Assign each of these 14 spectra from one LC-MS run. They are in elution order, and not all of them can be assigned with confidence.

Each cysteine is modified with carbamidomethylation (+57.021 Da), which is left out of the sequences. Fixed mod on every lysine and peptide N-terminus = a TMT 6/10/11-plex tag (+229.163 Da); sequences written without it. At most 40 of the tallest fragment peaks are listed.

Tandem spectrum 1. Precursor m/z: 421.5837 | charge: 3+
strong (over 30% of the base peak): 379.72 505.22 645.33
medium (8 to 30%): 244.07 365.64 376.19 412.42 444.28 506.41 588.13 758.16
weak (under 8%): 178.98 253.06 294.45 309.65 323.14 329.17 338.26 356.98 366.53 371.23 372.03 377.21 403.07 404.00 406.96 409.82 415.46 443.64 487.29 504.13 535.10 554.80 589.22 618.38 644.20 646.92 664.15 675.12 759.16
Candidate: ETQGIEK
Posterior probability: 0.90
PTMs: only the fixed ones | Chemical formula: C49[13C]8H97N11[15N]2O18 | Calculated monoisotopic mass: 1261.7284 Da | Precursor error: +0.7 ppm | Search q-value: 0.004 | Protein's organism: Homo sapiens
Fragment matches: 253.06: y2²⁺ | 309.65: y3²⁺ | 323.14: b4²⁺ | 329.17: y4-H2O²⁺ | 338.26: y4²⁺ | 376.19: y1 | 377.21: y1 M+1 | 379.72: b5²⁺ | 444.28: b6²⁺ | 487.29: y2-H2O | 505.22: y2 | 506.41: y2 M+1 | 588.13: b3 | 589.22: b3 M+1 | 645.33: b4 | 758.16: b5 | 759.16: b5 M+1

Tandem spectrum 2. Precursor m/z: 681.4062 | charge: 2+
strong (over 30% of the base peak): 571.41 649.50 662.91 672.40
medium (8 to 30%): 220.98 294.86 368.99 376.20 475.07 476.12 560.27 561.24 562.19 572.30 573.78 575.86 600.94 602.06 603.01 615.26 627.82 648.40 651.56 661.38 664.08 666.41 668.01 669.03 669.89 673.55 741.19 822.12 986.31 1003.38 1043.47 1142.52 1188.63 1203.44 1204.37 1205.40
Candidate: ENEVSVVK
Posterior probability: 0.75
Fragment matches: 376.20: y1 | 475.07: y2 | 661.38: y4 | 672.40: prec-H2O²⁺ | 986.31: b7 | 1003.38: y7

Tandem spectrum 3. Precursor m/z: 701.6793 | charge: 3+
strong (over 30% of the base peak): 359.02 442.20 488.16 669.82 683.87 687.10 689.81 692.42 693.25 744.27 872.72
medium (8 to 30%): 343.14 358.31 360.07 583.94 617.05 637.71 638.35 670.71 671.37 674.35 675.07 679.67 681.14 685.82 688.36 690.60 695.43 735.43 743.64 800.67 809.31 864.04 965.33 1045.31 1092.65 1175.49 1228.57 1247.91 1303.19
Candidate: IVPTDM[+15.9949]NDQNLEEPSR
Posterior probability: 0.90
PTMs: oxidation on M6 | Chemical formula: C84[13C]4H144N23[15N]O33S | Calculated monoisotopic mass: 2102.0153 Da | Precursor error: +0.4 ppm | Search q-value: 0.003 | Protein's organism: Homo sapiens
Fragment matches: 343.14: b1 | 359.02: y3 | 360.07: y3 M+1 | 442.20: b2 | 488.16: y4 | 617.05: y5 | 675.07: y11²⁺ | 687.10: b10²⁺ | 744.27: b11²⁺ | 864.04: b13-H2O²⁺ | 872.72: b13²⁺ | 965.33: b15²⁺

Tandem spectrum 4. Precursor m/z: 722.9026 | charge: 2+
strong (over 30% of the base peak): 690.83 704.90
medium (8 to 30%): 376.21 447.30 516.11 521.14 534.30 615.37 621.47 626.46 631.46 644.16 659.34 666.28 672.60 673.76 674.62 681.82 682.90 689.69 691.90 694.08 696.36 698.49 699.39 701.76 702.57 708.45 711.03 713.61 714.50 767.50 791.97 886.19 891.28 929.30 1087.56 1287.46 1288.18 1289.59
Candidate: QSNLQEVLER
Posterior probability: 0.90
PTMs: only the fixed ones | Chemical formula: C58[13C]4H106N17[15N]O21 | Calculated monoisotopic mass: 1443.7884 Da | Precursor error: +1.5 ppm | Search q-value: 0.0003 | Protein's organism: Homo sapiens
Fragment matches: 516.11: y4 | 644.16: a4 | 713.61: prec-H2O²⁺ | 886.19: y7 | 929.30: b6 | 1087.56: y9

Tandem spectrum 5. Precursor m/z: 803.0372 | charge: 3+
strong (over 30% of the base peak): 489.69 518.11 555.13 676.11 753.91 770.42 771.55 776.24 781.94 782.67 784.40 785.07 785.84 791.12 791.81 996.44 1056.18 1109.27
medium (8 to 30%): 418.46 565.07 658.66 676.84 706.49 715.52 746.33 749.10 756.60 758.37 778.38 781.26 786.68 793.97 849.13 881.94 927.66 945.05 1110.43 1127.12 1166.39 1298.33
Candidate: STFTDSQLGNADM[+15.9949]EM[+15.9949]TLER
Posterior probability: 0.99
PTMs: oxidation on M13 and oxidation on M15 | Chemical formula: C95[13C]4H160N25[15N]O39S2 | Calculated monoisotopic mass: 2406.0882 Da | Precursor error: +0.7 ppm | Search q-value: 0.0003 | Protein's organism: Homo sapiens
Fragment matches: 518.11: y4 | 555.13: b8²⁺ or y9-H2O²⁺ | 565.07: b3 | 676.11: b11²⁺ | 706.49: y12²⁺ | 770.42: y13²⁺ | 776.24: y6-H2O | 781.26: b5 | 945.05: b15²⁺ | 1056.18: y8 | 1166.39: b9 | 1298.33: y11

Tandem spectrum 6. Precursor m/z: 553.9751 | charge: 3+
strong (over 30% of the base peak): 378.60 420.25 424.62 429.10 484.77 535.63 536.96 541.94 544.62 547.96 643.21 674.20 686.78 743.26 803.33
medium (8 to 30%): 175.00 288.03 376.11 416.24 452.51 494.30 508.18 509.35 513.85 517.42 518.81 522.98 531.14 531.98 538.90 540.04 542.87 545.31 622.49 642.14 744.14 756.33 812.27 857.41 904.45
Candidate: LATQLTEEEQIR
Posterior probability: 0.99
PTMs: only the fixed ones | Chemical formula: C68[13C]4H123N18[15N]O25 | Calculated monoisotopic mass: 1658.9042 Da | Precursor error: -0.4 ppm | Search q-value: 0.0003 | Protein's organism: Homo sapiens
Fragment matches: 175.00: y1 | 288.03: y2 | 416.24: y3 | 420.25: b6-H2O²⁺ | 429.10: b6²⁺ | 452.51: y7²⁺ | 484.77: b7-H2O²⁺ | 509.35: y8²⁺ | 545.31: y4 | 547.96: prec-H2O³⁺ | 643.21: b4 | 674.20: y5 | 686.78: b10²⁺ | 743.26: b11²⁺ | 756.33: b5 | 803.33: y6 | 857.41: b6 | 904.45: y7

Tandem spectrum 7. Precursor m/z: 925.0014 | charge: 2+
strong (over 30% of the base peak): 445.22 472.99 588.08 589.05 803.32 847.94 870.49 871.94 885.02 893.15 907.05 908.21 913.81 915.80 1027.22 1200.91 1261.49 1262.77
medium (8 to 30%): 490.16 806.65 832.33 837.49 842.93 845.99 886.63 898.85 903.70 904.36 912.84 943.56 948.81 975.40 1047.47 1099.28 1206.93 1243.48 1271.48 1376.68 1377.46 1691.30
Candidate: NEDLTDELSLNK
Posterior probability: 0.90
PTMs: only the fixed ones | Chemical formula: C73[13C]8H135N17[15N]2O29 | Calculated monoisotopic mass: 1847.9882 Da | Precursor error: +0.0 ppm | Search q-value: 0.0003 | Protein's organism: Homo sapiens
Fragment matches: 445.22: a2 | 472.99: b2 | 490.16: y2 | 588.08: b3 | 803.32: y5 | 915.80: prec-H2O²⁺ | 1047.47: y7 | 1243.48: y9-H2O | 1261.49: y9 | 1376.68: y10

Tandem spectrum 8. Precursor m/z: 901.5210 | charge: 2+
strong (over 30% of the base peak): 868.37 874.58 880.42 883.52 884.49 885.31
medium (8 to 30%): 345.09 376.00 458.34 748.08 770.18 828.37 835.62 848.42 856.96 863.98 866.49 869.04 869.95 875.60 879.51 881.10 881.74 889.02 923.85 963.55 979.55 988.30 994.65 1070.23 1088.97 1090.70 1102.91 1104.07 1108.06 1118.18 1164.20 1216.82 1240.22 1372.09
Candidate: DLQIEVQEELK
Posterior probability: 0.90
PTMs: only the fixed ones | Chemical formula: C74[13C]8H138N16[15N]2O26 | Calculated monoisotopic mass: 1801.0239 Da | Precursor error: +2.0 ppm | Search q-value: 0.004 | Protein's organism: Homo sapiens
Fragment matches: 345.09: b1 | 376.00: y1 | 458.34: b2 | 828.37: b5 | 1216.82: y8

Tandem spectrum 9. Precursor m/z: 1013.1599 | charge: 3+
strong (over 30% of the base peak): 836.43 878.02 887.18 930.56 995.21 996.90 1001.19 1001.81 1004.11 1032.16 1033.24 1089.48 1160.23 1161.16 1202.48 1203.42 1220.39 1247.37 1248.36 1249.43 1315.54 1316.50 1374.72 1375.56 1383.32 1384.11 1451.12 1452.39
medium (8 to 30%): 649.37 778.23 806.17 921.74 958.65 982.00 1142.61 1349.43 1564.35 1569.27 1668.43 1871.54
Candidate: LTLSGSDSVILGDTTTSGASDEEDGQPR
Posterior probability: 0.60
Fragment matches: 836.43: b15-H2O²⁺ | 930.56: b17-H2O²⁺ | 958.65: b18-H2O²⁺ | 1032.16: y9 | 1033.24: y9 M+1 | 1089.48: b9 | 1160.23: y11 | 1161.16: y11 M+1 | 1202.48: b10 | 1203.42: b10 M+1 | 1247.37: y12 | 1315.54: b11 | 1316.50: b11 M+1 | 1374.72: b26-H2O²⁺ | 1384.11: b26²⁺

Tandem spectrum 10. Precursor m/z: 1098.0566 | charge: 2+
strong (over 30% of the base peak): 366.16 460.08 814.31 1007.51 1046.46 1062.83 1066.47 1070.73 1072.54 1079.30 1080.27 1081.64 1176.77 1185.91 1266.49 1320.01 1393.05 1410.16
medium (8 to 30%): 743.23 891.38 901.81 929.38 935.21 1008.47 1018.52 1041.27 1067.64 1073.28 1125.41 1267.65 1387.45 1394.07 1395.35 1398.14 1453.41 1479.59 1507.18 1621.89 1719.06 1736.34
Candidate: IDTIAADESFTQVDIGDR
Posterior probability: 0.90
PTMs: only the fixed ones | Chemical formula: C91[13C]4H152N23[15N]O35 | Calculated monoisotopic mass: 2194.0956 Da | Precursor error: +1.4 ppm | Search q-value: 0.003 | Protein's organism: Homo sapiens
Fragment matches: 460.08: y4 | 743.23: b5 | 814.31: b6 | 929.38: b7 | 1266.49: y11 | 1267.65: y11 M+1

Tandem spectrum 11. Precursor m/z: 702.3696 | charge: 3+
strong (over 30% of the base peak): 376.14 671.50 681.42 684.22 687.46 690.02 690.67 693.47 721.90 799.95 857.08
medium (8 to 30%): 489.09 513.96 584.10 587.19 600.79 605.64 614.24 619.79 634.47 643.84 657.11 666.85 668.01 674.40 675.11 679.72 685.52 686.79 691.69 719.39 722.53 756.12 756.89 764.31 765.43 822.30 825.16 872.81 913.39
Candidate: EVGDVIALSDITSSGAADR
Posterior probability: 0.60
Fragment matches: 489.09: y5 | 671.50: b11²⁺ | 721.90: b12²⁺ | 764.31: y8 | 765.43: b13²⁺ | 799.95: b14-H2O²⁺ | 872.81: b16²⁺ | 913.39: b7

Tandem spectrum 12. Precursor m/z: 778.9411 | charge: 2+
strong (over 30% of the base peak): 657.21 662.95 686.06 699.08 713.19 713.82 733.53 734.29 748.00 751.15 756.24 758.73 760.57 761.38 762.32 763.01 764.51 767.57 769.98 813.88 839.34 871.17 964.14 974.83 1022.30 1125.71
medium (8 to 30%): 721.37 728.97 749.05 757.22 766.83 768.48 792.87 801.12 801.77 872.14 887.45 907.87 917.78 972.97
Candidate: ETILDPNLQATL
Posterior probability: 0.90
PTMs: only the fixed ones | Chemical formula: C66[13C]4H118N15[15N]O23 | Calculated monoisotopic mass: 1555.8660 Da | Precursor error: +1.0 ppm | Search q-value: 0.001 | Protein's organism: Homo sapiens
Fragment matches: 686.06: b4 | 756.24: y7 | 769.98: prec-H2O²⁺ | 801.12: b5 | 871.17: y8 | 872.14: y8 M+1

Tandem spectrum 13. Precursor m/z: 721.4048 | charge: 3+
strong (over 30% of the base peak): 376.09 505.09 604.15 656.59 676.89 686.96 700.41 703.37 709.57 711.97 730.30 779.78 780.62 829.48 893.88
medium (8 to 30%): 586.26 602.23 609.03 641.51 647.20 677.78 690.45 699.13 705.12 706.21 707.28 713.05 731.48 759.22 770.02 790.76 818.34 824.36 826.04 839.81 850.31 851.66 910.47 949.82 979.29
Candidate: DVPLTAEEVEFVVEK
Posterior probability: 0.99
PTMs: only the fixed ones | Chemical formula: C93[13C]8H162N18[15N]2O31 | Calculated monoisotopic mass: 2161.1924 Da | Precursor error: +0.1 ppm | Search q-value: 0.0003 | Protein's organism: Homo sapiens
Fragment matches: 376.09: y1 | 505.09: y2 | 586.26: y3-H2O | 604.15: y3 or y8²⁺ | 656.59: b10²⁺ | 703.37: y4 | 730.30: b11²⁺ | 779.78: b12²⁺ | 829.48: b13²⁺ | 850.31: y5 | 893.88: b14²⁺ | 979.29: y6

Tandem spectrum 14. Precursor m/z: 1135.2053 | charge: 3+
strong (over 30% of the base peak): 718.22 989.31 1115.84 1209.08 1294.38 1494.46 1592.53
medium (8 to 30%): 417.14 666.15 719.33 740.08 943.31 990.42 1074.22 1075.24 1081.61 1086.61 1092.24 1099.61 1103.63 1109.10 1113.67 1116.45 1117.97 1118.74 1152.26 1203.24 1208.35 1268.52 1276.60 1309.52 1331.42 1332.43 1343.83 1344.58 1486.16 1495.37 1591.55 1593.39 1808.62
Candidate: VIGESDIMQEFLSESDENYNGVSDVELR
Posterior probability: 0.60
Fragment matches: 417.14: y3 | 666.15: b10²⁺ | 718.22: y6 | 719.33: y6 M+1 | 943.31: b7 | 1074.22: b8 | 1092.24: y19-H2O²⁺ | 1117.97: b18-H2O²⁺ | 1208.35: b19²⁺ | 1294.38: b21²⁺ | 1331.42: b10 | 1332.43: b10 M+1 | 1343.83: b22²⁺ | 1494.46: b25²⁺ | 1591.55: b12

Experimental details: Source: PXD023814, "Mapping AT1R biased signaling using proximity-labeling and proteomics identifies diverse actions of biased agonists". Sample from Homo sapiens. The sample was digested using trypsin. The fragments were produced by CID. Low-resolution MS/MS; allow 0.5 m/z on fragment masses.